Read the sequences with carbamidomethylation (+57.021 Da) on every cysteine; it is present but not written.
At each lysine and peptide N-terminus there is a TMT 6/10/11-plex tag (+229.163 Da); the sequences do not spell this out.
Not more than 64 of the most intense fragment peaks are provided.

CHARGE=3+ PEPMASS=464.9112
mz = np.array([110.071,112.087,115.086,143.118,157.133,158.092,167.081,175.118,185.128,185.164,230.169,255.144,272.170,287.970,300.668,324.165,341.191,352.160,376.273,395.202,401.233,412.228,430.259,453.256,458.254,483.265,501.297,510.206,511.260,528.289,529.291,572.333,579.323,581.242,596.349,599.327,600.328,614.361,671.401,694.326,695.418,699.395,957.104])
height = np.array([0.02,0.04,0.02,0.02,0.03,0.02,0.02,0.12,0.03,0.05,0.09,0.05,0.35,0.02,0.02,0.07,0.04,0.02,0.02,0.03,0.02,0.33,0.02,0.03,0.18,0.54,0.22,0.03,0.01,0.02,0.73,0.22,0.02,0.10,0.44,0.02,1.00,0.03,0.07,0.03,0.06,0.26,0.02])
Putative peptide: GGGGAAVLAAS(+79.97)PR
ID confidence: secure, 99%
Chemical formula: C53[13C]4H99N17[15N]O20P | Precursor error: -0.5 ppm | Matched intensity: 92% | Bonds covered: 9 of 12 | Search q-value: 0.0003 | Source protein: Flagellar associated protein (CHLRE_05g245701v5, A0A2K3DS96) | Location: 511-523 | Protein's organism: Chlamydomonas reinhardtii | Measured neutral mass: 1391.712 Da | Order not fixed by the main ion series: G1-G3, A10-S11
Identified fragments:
112.087,immonium R-NH3
157.133,int. LA-CO
158.092,y1-NH3+
175.118,y1+
185.128,int. LA
230.169,tag ion
255.144,y2-NH3+
272.170,y2+
341.191,y3-H3PO4+
401.233,b3+
412.228,y4-H3PO4+
430.259,a4+
458.254,b4+
483.265,y5-H3PO4+
501.297,a5+
510.206,y4+
529.291,b5+
572.333,a6+
581.242,y5+
596.349,y6-H3PO4+
600.328,b6+
671.401,a7+
694.326,y6+
695.418,y7-H3PO4+
699.395,b7+

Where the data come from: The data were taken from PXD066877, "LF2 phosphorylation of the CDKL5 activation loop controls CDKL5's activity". The biological material was derived from Chlamydomonas reinhardtii. Sample conditions: method: TMT 6-plex, Q Exactive Plus. The digest was prepared with trypsin. Fragmentation was done with HCD.